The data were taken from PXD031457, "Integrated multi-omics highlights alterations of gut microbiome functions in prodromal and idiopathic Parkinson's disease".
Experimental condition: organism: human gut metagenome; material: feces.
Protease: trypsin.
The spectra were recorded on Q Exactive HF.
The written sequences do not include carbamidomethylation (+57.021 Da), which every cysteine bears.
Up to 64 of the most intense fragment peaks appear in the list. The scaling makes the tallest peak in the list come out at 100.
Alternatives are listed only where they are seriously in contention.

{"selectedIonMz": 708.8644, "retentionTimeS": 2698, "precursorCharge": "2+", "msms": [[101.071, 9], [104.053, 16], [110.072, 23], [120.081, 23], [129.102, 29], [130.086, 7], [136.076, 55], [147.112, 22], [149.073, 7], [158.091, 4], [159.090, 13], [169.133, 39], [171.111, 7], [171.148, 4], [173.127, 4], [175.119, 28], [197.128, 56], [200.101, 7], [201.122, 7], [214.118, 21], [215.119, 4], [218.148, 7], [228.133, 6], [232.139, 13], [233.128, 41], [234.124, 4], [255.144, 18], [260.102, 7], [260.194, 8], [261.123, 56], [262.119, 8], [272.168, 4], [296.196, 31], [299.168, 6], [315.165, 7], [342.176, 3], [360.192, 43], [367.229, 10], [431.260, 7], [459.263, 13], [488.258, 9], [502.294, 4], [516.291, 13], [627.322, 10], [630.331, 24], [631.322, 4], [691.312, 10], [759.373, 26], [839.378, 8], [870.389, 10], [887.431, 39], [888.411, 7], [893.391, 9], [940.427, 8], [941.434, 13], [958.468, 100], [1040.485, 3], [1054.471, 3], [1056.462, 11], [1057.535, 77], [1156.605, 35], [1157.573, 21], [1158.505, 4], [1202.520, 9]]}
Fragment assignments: {"175.119": "y_1", "232.139": "y_2", "516.291": "y_5", "630.331": "y_6", "759.373": "y_7", "887.431": "y_8", "1156.605": "y_11", "261.123": "b_2", "360.192": "b_3", "459.263": "b_4", "958.468": "b_9", "1057.535": "b_10", "158.091": "y_1-17", "941.434": "b_9-17", "233.128": "a_2", "169.133": "PV-28 internal", "171.111": "VA internal", "197.128": "PV internal", "228.133": "VQ internal", "296.196": "PVV internal", "299.168": "VAQ internal", "342.176": "GVQG internal", "101.071": "immonium Q", "136.076": "immonium Y"}
Assignment: YPVVAQENGVQGR
Confidence: confident, 99%
Mods: none
Elemental formula: C61H97N19O20
Mass error: -1.0 ppm
Matched intensity: 65%
Cleavages seen: 11 of 12
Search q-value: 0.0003
Precursor neutral mass: 1415.714 Da
Residues the ladder does not order: Y1-P2